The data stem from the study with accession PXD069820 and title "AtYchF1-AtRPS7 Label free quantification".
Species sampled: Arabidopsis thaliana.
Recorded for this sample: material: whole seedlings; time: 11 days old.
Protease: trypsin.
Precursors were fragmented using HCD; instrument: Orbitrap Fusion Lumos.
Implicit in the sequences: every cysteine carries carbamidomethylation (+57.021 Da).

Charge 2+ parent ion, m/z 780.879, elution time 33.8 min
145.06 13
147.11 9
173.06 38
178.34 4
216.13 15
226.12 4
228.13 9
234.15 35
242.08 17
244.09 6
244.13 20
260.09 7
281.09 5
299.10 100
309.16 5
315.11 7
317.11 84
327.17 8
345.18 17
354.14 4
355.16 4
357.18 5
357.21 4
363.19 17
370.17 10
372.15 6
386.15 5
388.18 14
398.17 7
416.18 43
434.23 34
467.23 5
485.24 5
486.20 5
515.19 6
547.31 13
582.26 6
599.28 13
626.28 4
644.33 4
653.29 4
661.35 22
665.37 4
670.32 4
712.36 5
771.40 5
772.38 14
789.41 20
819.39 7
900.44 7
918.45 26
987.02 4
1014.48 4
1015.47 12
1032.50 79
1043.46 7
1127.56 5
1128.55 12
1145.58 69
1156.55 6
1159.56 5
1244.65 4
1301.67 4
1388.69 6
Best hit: (carb)-ESGVINEQNLAESK
Conf.: tentative
Alternative assignments: (carb)-ESGVINEQNIAESK [tentative]
Observed mass: 1559.743 Da
Annotation (first sequence): b3-H2O = 299.10 | b3 = 317.11 | y9 = 1032.50 | y10 = 1145.58 | b4 = 416.18 | b1 = 173.06 | y2 = 234.15 | y4 = 434.23 | y8 = 918.45 | y6 = 661.35 | internal-SGV = 244.13 | y7 = 789.41 | y3-H2O = 345.18 | y3 = 363.19 | b2-H2O = 242.08 | y2-H2O = 216.13 | a4 = 388.18 | y5 = 547.31 | a1 = 145.06 | y9-NH3 = 1015.47 | y10-NH3 = 1128.55 | y1 = 147.11 | internal-IN = 228.13 | y8-H2O = 900.44 | b4-H2O = 398.17 | b2 = 260.09 | internal-NEQ = 372.15 | y13 = 1388.69 | internal-NE = 244.09 | internal-NEQN = 486.20 | internal-INEQ = 485.24 | internal-INE = 357.18 | y7-H2O = 771.40 | y9-H2O = 1014.48 | internal-NEQ-H2O = 354.14 | y11 = 1244.65 | y12 = 1301.67 | b6-NH3 = 626.28 | internal-SGV-H2O = 226.12 | internal-SGVI = 357.21 | y6-NH3 = 644.33